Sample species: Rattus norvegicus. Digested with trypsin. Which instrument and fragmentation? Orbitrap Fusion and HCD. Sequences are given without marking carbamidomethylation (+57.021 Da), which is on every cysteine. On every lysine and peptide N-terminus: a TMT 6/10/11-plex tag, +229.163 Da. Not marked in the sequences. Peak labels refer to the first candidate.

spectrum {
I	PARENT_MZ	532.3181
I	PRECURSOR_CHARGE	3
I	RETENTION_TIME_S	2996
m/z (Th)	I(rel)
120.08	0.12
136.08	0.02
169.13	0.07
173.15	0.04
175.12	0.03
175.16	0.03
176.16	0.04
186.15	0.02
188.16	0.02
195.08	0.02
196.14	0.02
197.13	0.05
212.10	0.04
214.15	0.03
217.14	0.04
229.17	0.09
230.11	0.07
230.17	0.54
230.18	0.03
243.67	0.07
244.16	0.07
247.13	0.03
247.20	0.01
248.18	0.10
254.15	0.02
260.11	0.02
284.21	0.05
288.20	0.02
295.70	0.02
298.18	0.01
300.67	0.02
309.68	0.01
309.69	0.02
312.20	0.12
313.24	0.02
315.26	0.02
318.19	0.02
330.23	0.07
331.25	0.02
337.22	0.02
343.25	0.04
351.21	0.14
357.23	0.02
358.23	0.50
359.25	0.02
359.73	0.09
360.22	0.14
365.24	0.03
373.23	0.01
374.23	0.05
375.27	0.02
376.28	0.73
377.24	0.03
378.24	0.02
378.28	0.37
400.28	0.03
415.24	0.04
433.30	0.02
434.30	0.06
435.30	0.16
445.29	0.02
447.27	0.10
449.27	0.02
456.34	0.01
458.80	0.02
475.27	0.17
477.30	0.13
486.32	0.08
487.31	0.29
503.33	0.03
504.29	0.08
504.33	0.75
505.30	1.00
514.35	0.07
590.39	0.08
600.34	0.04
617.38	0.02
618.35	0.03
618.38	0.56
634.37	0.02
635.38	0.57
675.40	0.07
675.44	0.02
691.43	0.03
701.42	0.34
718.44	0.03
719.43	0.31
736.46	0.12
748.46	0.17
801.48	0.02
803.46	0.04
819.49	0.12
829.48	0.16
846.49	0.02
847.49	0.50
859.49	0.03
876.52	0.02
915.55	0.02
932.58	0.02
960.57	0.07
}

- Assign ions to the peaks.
  m/z 120.08: immonium F
m/z 212.10: internal-TQ-H2O
m/z 230.11: internal-TQ
m/z 230.17: cleaved tag
m/z 244.16: y2-NH3^2+
m/z 260.11: internal-MQ
m/z 309.68: y3-NH3^2+
m/z 318.19: y3^2+
m/z 330.23: a1
m/z 358.23: b1
m/z 359.25: y1-NH3
m/z 376.28: y1
m/z 477.30: a2
m/z 486.32: y2-H2O
m/z 487.31: y2-NH3
m/z 504.33: y2
m/z 505.30: b2
m/z 590.39: a3
m/z 618.35: y3-NH3
m/z 618.38: b3
m/z 635.38: y3
m/z 691.43: a4
m/z 701.42: b4-H2O
m/z 719.43: b4
m/z 748.46: y4
m/z 819.49: a5
m/z 829.48: b5-H2O
m/z 847.49: b5
m/z 859.49: y5-NH3
m/z 876.52: y5
m/z 932.58: a6
m/z 960.57: b6

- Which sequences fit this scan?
  QFLTQLMQK (0.99)

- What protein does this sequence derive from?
  Splicing factor 3A subunit 1 (Sf3a1, D3ZQM0), residues 180 to 188.